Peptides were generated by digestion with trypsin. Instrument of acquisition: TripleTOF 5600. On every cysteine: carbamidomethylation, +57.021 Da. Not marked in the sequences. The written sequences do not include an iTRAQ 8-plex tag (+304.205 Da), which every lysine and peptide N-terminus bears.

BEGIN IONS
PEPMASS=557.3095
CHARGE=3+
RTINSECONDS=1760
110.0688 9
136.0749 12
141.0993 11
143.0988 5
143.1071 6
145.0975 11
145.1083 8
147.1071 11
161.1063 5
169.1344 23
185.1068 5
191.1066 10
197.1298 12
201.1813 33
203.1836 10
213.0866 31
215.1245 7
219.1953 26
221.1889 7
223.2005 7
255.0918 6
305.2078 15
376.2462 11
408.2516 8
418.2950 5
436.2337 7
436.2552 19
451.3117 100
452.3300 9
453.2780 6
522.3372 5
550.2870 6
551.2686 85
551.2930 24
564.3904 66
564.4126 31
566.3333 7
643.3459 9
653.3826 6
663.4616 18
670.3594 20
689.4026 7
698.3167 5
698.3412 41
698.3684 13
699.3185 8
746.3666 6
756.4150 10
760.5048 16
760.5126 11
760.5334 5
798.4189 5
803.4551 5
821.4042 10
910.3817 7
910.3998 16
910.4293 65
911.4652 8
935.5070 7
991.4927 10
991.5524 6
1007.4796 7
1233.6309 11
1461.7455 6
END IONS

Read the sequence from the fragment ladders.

The precursor m/z of 557.3095 at charge 3+ translates to a neutral mass of 1668.907 Da.

y series, read from the C-terminus, beginning at water plus a proton (19.018):
y1 451.3117: +432.2939 = K(+304.21)
y2 564.4126: +113.1009 = L/I
y3 663.4616: +99.0490 = V
y4 760.5334: +97.0718 = P
Remaining mass between the last y ion and MH+: 909.38 = a gap, not read here

b series | from N-terminus | start H+ (1.007):
b1 436.2552: +435.2479 = M with the terminal +304.21
b2 551.2686: +115.0134 = D
b3 698.3412: +147.0726 = F
b5 910.4293: +212.0881 = a gap that fits D + P (order open)
b6 1007.4796: +97.0503 = P
Last b -> MH+ - H2O (whole peptide): 644.42 = a gap, not read here

Sequence with mass gaps: MDF{212.0881}PVLK. Leu and Ile weigh the same, so both are written L.

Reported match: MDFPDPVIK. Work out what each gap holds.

PD weighs 212.080, for the gap of 212.0881.
Whole peptide: calculated 1668.937 Da, measured 1668.907.

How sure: firm
Peak annotations:
305.2078  intact tag
408.2516  a1
436.2552  b1
451.3117  y1
551.2686  b2
564.4126  y2
663.4616  y3
670.3594  a3
698.3412  b3
760.5334  y4
910.4293  b5
1007.4796  b6
Looks chimeric with: YTHDLGLELDLSDK/4 at m/z 557.55, with y3 653.3826, b4 821.4042, b8 1233.6309, b10 1461.7455